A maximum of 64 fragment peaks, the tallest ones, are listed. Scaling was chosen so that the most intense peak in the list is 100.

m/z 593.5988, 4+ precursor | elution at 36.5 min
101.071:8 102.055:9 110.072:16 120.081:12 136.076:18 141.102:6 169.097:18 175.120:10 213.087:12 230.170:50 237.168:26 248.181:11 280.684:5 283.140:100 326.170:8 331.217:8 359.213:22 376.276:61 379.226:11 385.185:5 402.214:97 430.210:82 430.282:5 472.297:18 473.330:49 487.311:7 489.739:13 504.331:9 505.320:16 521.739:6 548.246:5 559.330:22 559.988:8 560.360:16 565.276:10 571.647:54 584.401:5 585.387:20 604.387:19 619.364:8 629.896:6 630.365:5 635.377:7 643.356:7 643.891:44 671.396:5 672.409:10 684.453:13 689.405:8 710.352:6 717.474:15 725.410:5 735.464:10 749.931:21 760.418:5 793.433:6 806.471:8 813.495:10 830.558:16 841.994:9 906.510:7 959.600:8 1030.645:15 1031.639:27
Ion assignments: y1+ +K[TMT6plex] 376.276, y2+ +P 473.330, y2++ 237.168, y3+ +S 560.360, y3++ 280.684, y4+ +E 689.405, b1+ +[TMT6plex]-T 331.217, b2+ +V 430.282, b3+ +E 559.330, b4+ +L 672.409, b7++ +QEK[TMT6plex] 643.891, b9++ +PD 749.931, b10++ +L 806.471, b11++ +A 841.994, b12++ +E 906.510, y4-H2O+ 671.396, b7-NH3++ 635.377, internal PDL 326.170, imm(Q) 101.071, imm(E) 102.055, whole tag 230.170
Plausible peptides:
* [TMT6plex]-TVELQEK[TMT6plex]PDLAESPK[TMT6plex] | near certain
Monoisotopic mass: 2370.3615 Da; Mass error: +1.9 ppm; Explained intensity: 33%; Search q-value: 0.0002; Protein match: Ribosomal RNA-processing protein 7 homolog A (Rrp7a, D4AE65); Residues: 87-101; Protein's organism: Rattus norvegicus

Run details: Sample origin: Rattus norvegicus. Sample details: material: adenohypophysis; multiplexed conditions: negative control and GnRH (gonadorelin) treated. The digestion used trypsin. Instrument used: Q Exactive HF. Fragmentation used: HCD.